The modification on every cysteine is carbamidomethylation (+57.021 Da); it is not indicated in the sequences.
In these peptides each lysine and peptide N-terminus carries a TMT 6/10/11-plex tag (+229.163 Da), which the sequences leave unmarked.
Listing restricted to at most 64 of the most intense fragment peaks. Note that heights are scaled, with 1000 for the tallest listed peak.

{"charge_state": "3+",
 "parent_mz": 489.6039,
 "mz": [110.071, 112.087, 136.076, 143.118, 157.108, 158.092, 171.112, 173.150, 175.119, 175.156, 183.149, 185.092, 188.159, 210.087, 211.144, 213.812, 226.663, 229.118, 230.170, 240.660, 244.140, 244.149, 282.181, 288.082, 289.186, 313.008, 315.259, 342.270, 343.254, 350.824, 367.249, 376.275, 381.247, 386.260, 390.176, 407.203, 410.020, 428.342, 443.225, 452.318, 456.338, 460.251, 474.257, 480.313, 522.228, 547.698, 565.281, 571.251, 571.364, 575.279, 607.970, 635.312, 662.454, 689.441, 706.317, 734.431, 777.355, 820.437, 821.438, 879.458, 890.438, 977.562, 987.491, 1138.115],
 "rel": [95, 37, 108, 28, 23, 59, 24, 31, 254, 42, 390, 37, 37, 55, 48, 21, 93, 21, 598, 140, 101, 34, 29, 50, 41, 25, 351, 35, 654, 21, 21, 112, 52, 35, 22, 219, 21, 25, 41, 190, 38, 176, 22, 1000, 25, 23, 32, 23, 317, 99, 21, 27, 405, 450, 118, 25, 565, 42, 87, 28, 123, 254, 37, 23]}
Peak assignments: 175.119 [y1 +R]; 460.251 [y4 +DGL]; 575.279 [y5 +D]; 706.317 [y6 +M]; 777.355 [y7 +A]; 890.438 [y8 +I]; 987.491 [y9 +P]; 343.254 [b1 +I]; 480.313 [b2 +H]; 240.660 [b2 2+]; 289.186 [b3 2+ +P]; 381.247 [b5 2+ +IA]; 157.108 [y1-H2O]; 158.092 [y1-NH3]; 443.225 [y4-NH3]; 315.259 [a1]; 452.318 [a2]; 143.118 [internal-GL-CO]; 171.112 [internal-GL]; 183.149 [internal-PI-CO]; 211.144 [internal-PI]; 282.181 [internal-PIA]; 288.082 [internal-DDG]; 110.071 [imm H]; 112.087 [imm R-NH3]; 230.170 [whole tag]
Possible identities:
1. IHPIAMDDGLR - 99%
Modifications: only the fixed ones
Calculated monoisotopic mass: 1465.7914 Da
Mass error: -1.1 ppm
Backbone bonds with an ion: 8 of 10
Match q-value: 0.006
Measured neutral mass: 1465.790 Da
Order not fixed by the main ion series: D8-L10

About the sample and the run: Proteolysis: trypsin. MS instrument: Orbitrap Fusion Lumos.